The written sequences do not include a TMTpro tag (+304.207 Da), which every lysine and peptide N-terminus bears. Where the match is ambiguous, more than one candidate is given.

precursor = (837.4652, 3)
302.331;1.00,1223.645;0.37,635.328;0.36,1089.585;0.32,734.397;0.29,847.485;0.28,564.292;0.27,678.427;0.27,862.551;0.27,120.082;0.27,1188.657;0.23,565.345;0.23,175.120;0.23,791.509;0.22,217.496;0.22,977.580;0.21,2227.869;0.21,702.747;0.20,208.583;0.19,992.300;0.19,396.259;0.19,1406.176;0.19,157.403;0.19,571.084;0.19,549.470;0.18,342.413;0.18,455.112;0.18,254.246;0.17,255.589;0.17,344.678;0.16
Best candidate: M(+15.99)LLLADMDVVNQLVAGGQFR
Confidence in the match: secure, 99%
Modifications: oxidation on M1 | Calculated mass: 2509.3357 Da | Precursor mass error: +15.1 ppm | Cleavages seen: 13 of 19 | Source protein: Synaptophysin (Syp, Q62277) | Residues: 1-20 | Protein's organism: Mus musculus | Measured neutral mass: 2509.374 Da | Stretches of unproven order: M1-L2, M7-D8, N11-Q12, G16-F19
Ions assigned: 120.082 [imm. F], 175.120 [y1], 564.292 [y5], 565.345 [b2], 635.328 [y6], 678.427 [b3], 734.397 [y7], 791.509 [b4], 847.485 [y8], 862.551 [b5], 977.580 [b6], 1089.585 [y10], 1188.657 [y11], 1223.645 [b8]

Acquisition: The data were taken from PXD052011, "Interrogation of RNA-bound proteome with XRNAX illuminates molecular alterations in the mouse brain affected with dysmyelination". Species: Mus musculus. Sample conditions: material: whole brain. Protein digestion was performed with trypsin. These are HCD spectra acquired on Q Exactive HF-X.